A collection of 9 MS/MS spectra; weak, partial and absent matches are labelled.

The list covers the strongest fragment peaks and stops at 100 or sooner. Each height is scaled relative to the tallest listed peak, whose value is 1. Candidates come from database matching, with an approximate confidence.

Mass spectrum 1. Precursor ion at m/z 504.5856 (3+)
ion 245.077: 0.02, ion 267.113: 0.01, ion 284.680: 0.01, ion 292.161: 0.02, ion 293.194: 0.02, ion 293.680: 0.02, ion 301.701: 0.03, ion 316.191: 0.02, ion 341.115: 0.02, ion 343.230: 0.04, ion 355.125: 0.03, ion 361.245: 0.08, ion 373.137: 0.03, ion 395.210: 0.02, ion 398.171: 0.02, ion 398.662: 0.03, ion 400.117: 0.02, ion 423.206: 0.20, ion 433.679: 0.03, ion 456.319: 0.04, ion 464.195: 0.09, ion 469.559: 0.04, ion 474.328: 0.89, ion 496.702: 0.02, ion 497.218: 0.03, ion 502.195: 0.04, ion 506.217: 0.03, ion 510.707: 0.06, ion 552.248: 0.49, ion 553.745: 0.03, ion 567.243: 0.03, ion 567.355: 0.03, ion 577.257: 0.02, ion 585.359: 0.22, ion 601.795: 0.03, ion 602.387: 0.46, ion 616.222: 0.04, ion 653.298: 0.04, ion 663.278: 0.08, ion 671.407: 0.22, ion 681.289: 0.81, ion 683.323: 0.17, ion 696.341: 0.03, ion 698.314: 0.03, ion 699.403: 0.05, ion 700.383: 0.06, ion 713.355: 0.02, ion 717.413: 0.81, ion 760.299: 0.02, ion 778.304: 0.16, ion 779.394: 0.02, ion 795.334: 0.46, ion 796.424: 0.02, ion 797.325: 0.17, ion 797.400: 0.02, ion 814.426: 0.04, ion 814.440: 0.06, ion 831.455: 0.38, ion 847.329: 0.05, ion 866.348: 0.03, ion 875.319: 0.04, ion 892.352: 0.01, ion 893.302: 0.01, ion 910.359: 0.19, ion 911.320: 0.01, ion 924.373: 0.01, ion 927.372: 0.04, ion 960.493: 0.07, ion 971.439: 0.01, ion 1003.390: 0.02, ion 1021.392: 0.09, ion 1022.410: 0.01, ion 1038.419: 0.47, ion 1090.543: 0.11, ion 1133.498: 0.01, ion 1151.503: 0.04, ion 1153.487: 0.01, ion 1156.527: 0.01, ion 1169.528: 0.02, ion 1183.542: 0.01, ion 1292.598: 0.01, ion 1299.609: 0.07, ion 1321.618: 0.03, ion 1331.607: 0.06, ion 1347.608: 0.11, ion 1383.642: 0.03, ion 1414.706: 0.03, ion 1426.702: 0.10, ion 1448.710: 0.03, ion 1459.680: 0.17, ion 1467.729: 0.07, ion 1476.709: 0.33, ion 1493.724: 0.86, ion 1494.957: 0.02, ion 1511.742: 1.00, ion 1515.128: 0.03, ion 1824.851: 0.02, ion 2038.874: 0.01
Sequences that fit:
#1 KYMEENDQLK(hib)K [strong]
Ion assignments: parent = 1511.742, y(3) = 474.328, b(5) = 681.289, y(5) = 717.413, b(4) = 552.248, b(8) = 1038.419, b(6) = 795.334, y(4) = 602.387, y(6) = 831.455, y(4)-NH3 = 585.359, b(3) = 423.206, b(7) = 910.359, b(10)²⁺ = 683.323, b(6)-NH3 = 778.304, b(8)-NH3 = 1021.392, y(2) = 361.245, b(5)-H2O = 663.278, y(7) = 960.493, y(5)-NH3 = 700.383, b(8)-H2O²⁺ = 510.707, y(5)-H2O = 699.403, y(3)-H2O = 456.319, a(5) = 653.298, y(6)-NH3 = 814.426, b(9) = 1151.503, y(4)²⁺ = 301.701, y(9)-H2O²⁺ = 601.795, int EEN-H2O = 355.125, y(10) = 1383.642, int EEN = 373.137, b(6)²⁺ = 398.171, a(3) = 395.210, b(7)-H2O = 892.352, b(9)-H2O = 1133.498

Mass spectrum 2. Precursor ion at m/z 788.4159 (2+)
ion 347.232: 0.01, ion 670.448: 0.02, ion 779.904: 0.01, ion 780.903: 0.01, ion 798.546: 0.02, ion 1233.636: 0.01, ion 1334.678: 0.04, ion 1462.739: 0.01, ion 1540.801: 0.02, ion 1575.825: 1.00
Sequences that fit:
#1 LQTC(cam)C(cam)DKPLLK(lac)K [very weak]
Ion assignments: parent = 1575.825, y(10) = 1334.678, y(5) = 670.448, y(6) = 798.546, parent-NH3²⁺ = 779.904, y(11) = 1462.739, y(2) = 347.232, y(9) = 1233.636

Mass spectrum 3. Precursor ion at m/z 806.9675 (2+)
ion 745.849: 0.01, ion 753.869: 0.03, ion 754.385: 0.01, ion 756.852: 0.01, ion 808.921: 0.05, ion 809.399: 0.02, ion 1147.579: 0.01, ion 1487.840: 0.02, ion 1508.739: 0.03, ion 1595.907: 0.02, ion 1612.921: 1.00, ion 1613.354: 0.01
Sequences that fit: unknown

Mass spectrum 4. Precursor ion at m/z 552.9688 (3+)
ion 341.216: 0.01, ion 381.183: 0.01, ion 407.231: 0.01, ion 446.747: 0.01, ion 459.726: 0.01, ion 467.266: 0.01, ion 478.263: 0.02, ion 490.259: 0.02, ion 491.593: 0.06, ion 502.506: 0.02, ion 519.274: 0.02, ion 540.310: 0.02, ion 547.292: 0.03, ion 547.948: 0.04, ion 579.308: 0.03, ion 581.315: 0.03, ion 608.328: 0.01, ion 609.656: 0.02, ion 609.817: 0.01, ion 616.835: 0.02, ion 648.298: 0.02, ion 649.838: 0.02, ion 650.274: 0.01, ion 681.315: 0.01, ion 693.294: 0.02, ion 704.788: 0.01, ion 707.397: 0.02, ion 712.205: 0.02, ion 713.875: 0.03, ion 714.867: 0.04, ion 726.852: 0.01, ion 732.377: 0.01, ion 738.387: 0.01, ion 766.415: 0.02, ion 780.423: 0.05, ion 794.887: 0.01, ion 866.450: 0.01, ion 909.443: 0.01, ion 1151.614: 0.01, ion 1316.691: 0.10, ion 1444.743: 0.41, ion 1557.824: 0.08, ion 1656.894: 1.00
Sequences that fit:
#1 VLQEHVK(cm)SVTAPYK [moderate]
Ion assignments: parent = 1656.894, y(12) = 1444.743, y(11) = 1316.691, y(13) = 1557.824, y(5) = 579.308, b(10)-H2O²⁺ = 581.315, y(12)-H2O²⁺ = 713.875, parent-NH3³⁺ = 547.292, y(11)-H2O²⁺ = 649.838, y(4) = 478.263, b(11)-H2O²⁺ = 616.835, b(8)²⁺ = 490.259, b(7)²⁺ = 446.747, b(3) = 341.216, y(3) = 407.231

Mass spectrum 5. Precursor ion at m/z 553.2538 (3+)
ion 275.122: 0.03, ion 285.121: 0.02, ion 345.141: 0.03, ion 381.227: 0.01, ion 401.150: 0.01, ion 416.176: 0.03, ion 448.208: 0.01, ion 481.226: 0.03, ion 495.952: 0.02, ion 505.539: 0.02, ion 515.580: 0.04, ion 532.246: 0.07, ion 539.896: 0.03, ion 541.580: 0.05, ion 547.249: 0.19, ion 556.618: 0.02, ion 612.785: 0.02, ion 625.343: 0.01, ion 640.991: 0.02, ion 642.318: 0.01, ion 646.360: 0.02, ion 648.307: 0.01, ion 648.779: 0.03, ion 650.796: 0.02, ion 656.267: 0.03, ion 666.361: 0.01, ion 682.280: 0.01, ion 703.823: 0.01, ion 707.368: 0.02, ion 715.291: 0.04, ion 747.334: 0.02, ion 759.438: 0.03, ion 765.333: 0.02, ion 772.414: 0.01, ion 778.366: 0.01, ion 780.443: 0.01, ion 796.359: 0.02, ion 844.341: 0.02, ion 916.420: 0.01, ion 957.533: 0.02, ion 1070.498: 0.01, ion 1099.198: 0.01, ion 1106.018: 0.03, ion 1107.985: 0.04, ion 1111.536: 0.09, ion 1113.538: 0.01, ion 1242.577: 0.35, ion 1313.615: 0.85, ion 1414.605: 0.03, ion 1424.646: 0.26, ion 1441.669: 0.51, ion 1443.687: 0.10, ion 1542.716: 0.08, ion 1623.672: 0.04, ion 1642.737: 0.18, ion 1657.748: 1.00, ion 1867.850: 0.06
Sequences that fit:
#1 DTQAMK(cm)EMHFHPK [weak]
Ion assignments: parent = 1657.748, y(10) = 1313.615, y(11) = 1441.669, y(9) = 1242.577, y(11)-NH3 = 1424.646, parent-H2O³⁺ = 547.249, y(8) = 1111.536, y(12) = 1542.716, b(4) = 416.176, y(11)³⁺ = 481.226, b(11) = 1414.605, b(3) = 345.141, b(7)-H2O = 844.341, y(9)-H2O²⁺ = 612.785, y(10)-H2O²⁺ = 648.307, y(3) = 381.227

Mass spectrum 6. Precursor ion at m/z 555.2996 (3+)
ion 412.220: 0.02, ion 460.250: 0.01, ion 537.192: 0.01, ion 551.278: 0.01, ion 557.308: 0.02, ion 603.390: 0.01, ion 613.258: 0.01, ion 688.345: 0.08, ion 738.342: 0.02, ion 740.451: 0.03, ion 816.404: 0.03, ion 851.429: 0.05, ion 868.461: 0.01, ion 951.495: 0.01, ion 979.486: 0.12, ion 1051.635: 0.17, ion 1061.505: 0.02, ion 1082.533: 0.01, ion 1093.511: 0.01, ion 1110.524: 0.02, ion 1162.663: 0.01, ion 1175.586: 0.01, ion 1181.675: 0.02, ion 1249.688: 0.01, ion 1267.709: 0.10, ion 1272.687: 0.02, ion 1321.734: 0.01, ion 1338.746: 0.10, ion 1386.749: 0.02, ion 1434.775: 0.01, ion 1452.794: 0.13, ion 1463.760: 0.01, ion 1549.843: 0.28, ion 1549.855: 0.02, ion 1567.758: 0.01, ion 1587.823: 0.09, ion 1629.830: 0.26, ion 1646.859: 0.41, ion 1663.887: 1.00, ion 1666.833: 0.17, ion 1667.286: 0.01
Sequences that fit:
#1 NPNASEPK(hib)HLLVMK [strong]
Ion assignments: parent = 1663.887, y(13) = 1549.843, y(8) = 1051.635, y(12) = 1452.794, y(11) = 1338.746, y(10) = 1267.709, y(6) = 740.451, b(12) = 1386.749, b(9) = 1061.505, y(5) = 603.390, b(6) = 613.258, y(9)-H2O = 1162.663, y(10)-H2O = 1249.688, y(12)-H2O = 1434.775

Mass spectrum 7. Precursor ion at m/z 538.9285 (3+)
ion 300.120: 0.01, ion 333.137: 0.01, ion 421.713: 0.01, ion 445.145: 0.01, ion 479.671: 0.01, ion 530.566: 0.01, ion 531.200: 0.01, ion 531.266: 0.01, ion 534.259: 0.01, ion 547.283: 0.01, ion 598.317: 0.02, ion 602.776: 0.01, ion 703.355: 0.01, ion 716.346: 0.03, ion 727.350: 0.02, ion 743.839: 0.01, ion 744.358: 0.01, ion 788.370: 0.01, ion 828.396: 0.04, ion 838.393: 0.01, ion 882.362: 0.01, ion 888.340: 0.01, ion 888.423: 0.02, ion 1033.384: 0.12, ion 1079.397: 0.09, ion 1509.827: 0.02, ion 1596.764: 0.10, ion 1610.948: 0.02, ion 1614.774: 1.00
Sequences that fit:
#1 KK(lac)EEEATEWQHK [very weak]
#2 K(lac)KEEEATEWQHK [very weak]
Positional isomers that this scan does not fully resolve.
Ion assignments for the leading candidate: parent = 1614.774, y(6) = 828.396, b(5) = 716.346, b(7) = 888.423, y(4) = 598.317, y(5) = 727.350, y(11)²⁺ = 743.839

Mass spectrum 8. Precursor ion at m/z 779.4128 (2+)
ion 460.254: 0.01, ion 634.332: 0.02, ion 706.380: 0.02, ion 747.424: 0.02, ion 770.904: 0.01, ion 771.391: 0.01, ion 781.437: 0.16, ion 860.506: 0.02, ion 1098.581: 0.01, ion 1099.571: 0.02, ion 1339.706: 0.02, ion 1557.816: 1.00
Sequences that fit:
#1 FAQLC(cam)EK(hib)HGILR [very weak]
Ion assignments: parent = 1557.816, y(10) = 1339.706, parent-NH3²⁺ = 770.904, b(4) = 460.254, y(8) = 1098.581

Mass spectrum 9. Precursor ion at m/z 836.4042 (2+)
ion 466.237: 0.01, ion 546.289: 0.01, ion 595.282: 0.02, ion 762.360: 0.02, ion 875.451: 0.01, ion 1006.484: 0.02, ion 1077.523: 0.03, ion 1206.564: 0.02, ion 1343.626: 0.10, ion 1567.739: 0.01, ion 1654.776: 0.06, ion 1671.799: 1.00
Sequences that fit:
#1 NK(hib)HEAMITDLEER [strong]
Ion assignments: parent = 1671.799, y(11) = 1343.626, y(9) = 1077.523, y(10) = 1206.564, y(6) = 762.360, b(4) = 595.282, y(8) = 1006.484, b(3) = 466.237, y(4) = 546.289, y(7) = 875.451

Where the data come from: The sample derives from Mus musculus. Proteins were cut into peptides with trypsin. For these measurements the instrument was timsTOF Pro. Charge deconvolution was applied to those fragments whose charge was readable.